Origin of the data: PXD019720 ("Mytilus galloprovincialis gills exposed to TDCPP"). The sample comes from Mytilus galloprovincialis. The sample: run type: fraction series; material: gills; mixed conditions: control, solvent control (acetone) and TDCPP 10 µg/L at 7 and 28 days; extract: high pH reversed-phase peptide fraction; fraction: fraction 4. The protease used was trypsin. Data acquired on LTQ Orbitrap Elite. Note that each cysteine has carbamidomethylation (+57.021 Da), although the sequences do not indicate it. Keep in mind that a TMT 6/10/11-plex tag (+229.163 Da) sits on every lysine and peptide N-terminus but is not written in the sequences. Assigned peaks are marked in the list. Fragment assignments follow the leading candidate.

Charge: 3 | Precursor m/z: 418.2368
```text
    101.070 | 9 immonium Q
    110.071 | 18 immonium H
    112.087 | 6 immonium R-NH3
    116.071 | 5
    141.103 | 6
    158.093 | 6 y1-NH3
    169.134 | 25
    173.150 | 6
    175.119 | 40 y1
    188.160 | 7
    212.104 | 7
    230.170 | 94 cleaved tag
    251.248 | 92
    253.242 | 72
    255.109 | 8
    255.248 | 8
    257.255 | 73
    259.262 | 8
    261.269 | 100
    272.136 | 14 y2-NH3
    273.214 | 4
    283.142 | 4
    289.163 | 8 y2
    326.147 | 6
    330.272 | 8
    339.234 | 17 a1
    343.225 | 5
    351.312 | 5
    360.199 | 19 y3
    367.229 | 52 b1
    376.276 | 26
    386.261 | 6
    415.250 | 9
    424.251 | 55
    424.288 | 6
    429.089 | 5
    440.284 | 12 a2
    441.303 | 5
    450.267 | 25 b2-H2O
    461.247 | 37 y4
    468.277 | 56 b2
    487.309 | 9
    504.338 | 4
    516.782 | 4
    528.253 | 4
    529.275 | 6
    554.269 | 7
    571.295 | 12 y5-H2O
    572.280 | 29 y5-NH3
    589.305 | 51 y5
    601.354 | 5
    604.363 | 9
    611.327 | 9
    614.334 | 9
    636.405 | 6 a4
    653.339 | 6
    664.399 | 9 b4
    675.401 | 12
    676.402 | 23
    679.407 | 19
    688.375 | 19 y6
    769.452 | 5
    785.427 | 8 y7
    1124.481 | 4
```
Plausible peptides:
* HTPVQTANR - almost certain
Mods: only the fixed ones; Formula: C50[13C]4H90N17[15N]O16; Precursor error: -0.1 ppm; Share of listed intensity explained: 44%; Backbone bonds with an ion: 8 of 8; Protein's organism: Mytilus galloprovincialis; Observed mass: 1251.689 Da; Order taken from the database: none